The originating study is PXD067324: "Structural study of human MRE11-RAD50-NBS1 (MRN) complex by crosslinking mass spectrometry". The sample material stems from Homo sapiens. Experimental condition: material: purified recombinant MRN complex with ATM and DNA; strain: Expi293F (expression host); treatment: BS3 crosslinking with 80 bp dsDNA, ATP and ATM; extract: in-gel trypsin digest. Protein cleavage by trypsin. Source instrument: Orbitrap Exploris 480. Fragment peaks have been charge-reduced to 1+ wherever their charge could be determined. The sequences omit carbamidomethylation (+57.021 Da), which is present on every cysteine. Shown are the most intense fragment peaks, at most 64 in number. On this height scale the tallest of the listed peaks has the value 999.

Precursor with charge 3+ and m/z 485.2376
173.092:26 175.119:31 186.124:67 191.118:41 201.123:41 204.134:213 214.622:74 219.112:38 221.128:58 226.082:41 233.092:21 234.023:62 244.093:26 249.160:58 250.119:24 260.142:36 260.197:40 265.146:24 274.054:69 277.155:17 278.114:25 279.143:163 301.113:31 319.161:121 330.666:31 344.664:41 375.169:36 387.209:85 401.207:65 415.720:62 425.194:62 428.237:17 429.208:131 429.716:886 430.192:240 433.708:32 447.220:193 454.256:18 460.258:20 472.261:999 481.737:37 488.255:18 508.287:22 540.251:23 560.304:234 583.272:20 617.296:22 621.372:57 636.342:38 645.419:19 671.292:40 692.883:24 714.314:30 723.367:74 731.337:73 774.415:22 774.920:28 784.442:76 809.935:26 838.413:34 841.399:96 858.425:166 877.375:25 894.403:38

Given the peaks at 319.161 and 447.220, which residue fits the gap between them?
The residue matching the gap of 128.059 is glutamine (Q), residue mass 128.059.

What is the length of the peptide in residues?
The peptide has 12 residues.

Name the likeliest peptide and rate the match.
MKDIENYIQDGK
Confidence: 0.99

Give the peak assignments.
430.192: y4-NH3+
560.304: y5+
204.134: y2+
447.220: y4+
429.208: y4-H2O+
319.161: y3+
723.367: y6+
731.337: b6+
186.124: y2-H2O+
894.403: b7+
375.169: b3+
260.142: b2+
301.113: int(QDG)
714.314: b6-NH3+
877.375: b7-NH3+
617.296: b5+
460.258: a4+
488.255: b4+

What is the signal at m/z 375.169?
m/z 375.169 represents b3+, namely the first 3 residues (MKD), charge 1+.

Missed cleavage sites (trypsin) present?
Yes, 1: after K2.

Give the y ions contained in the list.
y2, y3, y4, y5 and y6.